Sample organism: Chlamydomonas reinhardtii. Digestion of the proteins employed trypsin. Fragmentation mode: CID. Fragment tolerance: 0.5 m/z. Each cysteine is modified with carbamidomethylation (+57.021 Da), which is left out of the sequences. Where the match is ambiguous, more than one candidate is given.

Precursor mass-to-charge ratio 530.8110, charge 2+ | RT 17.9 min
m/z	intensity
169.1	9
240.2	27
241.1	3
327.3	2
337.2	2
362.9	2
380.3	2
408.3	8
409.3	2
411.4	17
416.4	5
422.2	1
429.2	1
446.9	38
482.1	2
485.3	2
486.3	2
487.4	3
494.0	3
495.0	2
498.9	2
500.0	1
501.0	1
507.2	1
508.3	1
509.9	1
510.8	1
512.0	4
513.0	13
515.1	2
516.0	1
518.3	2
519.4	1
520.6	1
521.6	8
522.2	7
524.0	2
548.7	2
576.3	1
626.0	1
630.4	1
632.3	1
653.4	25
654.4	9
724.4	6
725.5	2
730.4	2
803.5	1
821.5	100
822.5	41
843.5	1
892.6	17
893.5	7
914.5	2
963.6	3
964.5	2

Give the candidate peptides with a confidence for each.
1. PAAPAPAPVAAK, probability 99%

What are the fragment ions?
485.3 -> y_5, 653.4 -> y_7, 327.3 -> y_7^2, 724.4 -> y_8, 362.9 -> y_8^2, 821.5 -> y_9, 411.4 -> y_9^2, 892.6 -> y_10, 446.9 -> y_10^2, 963.6 -> y_11, 169.1 -> b_2, 240.2 -> b_3, 337.2 -> b_4, 408.3 -> b_5, 487.4 -> b_6-H2O, 521.6 -> p-H2O^2, 409.3 -> b_5 iso1, 654.4 -> y_7 iso1, 725.5 -> y_8 iso1, 822.5 -> y_9 iso1, 893.5 -> y_10 iso1, 964.5 -> y_11 iso1

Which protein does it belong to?
Uncharacterized protein (CHLRE_11g478800v5, A0A2K3D8I4), residues 641 to 652.

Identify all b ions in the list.
b2, b3, b4 and b5.

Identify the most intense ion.
Assignment for m/z 821.5: y_9, i.e. the last 9 residues (PAPAPVAAK), charge 1+.